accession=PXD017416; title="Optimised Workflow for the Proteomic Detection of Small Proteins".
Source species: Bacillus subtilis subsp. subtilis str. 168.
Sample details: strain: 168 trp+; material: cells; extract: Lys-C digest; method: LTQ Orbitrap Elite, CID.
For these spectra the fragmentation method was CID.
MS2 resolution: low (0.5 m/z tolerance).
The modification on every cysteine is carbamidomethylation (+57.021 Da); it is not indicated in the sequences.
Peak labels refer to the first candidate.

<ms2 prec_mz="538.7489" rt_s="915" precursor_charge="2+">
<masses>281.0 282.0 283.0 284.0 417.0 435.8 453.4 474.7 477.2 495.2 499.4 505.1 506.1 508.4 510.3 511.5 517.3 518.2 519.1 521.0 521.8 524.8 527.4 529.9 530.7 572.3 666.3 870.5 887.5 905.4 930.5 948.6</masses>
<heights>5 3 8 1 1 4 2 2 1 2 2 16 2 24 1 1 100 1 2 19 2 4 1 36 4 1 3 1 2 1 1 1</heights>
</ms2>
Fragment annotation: [(666.3, "y6"), (435.8, "y8++"), (529.9, "p-H2O++")]
Call: (carb)-YGFHGTSHK
Confidence: weak
Not ruled out: none
Observed mass: 1075.483 Da